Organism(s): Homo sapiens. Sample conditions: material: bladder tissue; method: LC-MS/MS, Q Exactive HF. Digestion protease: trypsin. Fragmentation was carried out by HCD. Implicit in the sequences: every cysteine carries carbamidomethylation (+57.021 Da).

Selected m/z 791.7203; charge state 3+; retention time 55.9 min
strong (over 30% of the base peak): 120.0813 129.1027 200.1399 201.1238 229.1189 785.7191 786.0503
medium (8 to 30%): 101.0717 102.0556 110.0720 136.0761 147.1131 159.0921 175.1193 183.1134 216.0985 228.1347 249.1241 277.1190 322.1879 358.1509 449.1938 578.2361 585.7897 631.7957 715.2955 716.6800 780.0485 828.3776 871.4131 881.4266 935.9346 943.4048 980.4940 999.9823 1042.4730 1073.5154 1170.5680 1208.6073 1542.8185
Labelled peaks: {"y1": 175.1193, "y4": 449.1938, "y5": 578.2361, "y6": 715.2955, "y6^2+": 358.1509, "y7": 828.3776, "y8": 943.4048, "y9": 1042.4730, "y10": 1170.5680, "y10^2+": 585.7897, "y15^2+": 871.4131, "y16^2+": 935.9346, "y17^2+": 999.9823, "y18^2+": 1073.5154, "b2": 228.1347, "a1": 101.0717, "a2": 200.1399, "parent-H2O^3+": 785.7191, "parent-NH3^3+": 786.0503, "internal DL-CO": 201.1238, "internal DL": 229.1189, "immonium E": 102.0556, "immonium H": 110.0720, "immonium F": 120.0813}
Likeliest peptide: QVFKEEEEAIKVDLHEGCGR (99%)
Modified residues: only the fixed ones
Chemical formula: C101H161N29O35S
Calculated mass: 2372.1431 Da
Precursor error: -1.7 ppm
Explained intensity: 66%
Taxon: Homo sapiens
Observed mass: 2372.139 Da